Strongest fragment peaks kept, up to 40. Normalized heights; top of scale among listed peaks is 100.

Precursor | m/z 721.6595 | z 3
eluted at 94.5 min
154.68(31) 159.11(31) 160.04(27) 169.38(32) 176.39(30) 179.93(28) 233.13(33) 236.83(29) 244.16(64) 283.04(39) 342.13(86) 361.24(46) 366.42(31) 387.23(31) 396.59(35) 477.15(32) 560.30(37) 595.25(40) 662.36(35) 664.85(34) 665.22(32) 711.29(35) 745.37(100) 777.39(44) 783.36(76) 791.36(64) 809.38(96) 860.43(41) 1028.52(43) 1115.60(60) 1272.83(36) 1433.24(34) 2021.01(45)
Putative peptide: AAHGEEITPEDVMSAAM[+15.9949]YPK
Probability correct: 0.55
Neutral mass: 2161.957 Da
Fragment annotation:
154.68(31)[?] 159.11(31)[?] 160.04(27)[?] 169.38(32)[?] 176.39(30)[?] 179.93(28)[?] 233.13(33)[?] 236.83(29)[?] 244.16(64)[y2] 283.04(39)[?] 342.13(86)[int. PED] 361.24(46)[?] 366.42(31)[?] 387.23(31)[?] 396.59(35)[?] 477.15(32)[?] 560.30(37)[?] 595.25(40)[b6] 662.36(35)[?] 664.85(34)[?] 665.22(32)[?] 711.29(35)[?] 745.37(100)[?] 777.39(44)[?] 783.36(76)[y7] 791.36(64)[b8-H2O] 809.38(96)[b8] 860.43(41)[?] 1028.52(43)[?] 1115.60(60)[?] 1272.83(36)[?] 1433.24(34)[?] 2021.01(45)[?]

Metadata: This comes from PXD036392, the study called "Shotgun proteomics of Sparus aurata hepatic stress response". The sample was sourced from Sparus aurata. Sample conditions: material: liver; trial: overcrowding; time: 54 days. Digestion of the proteins employed trypsin. What were the spectra measured on? Q Exactive.